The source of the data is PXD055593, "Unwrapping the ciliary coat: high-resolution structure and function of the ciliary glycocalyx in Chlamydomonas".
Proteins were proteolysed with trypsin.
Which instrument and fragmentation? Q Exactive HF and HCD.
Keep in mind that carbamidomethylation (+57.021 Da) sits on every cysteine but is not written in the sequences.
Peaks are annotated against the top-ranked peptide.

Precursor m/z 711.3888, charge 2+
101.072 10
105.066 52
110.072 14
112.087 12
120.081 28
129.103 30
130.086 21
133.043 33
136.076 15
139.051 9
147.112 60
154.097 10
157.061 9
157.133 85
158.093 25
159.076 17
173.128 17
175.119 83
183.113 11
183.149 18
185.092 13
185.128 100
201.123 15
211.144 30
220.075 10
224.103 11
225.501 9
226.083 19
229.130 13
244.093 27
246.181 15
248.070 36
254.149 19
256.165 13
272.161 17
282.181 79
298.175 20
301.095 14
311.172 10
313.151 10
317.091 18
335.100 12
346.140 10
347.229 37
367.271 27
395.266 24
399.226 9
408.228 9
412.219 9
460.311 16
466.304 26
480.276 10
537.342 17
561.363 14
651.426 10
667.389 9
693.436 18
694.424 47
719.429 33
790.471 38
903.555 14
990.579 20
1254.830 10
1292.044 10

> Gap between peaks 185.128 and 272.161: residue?
That is a gap of 87.033, so it matches serine (S) (residue mass 87.032).

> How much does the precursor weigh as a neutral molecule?
1420.763 Da, obtained as 2 × (m/z − 1.00728).

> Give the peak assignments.
y1-H2O+ 129.103
y1-NH3+ 130.086
imm(C(cam)) 133.043
y1+ 147.112
a2+ 157.133
b2+ 185.128
y2+ 246.181
b3-H2O+ 254.149
b3+ 272.161
internal-SCS-H2O 317.091
internal-SCS 335.100
y3+ 347.229
y4+ 460.311
y5+ 561.363
y7+ 719.429
y8+ 790.471
y9+ 903.555
y10+ 990.579

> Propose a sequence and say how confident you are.
LASCSLAGTTLTVK
Estimated confidence: near certain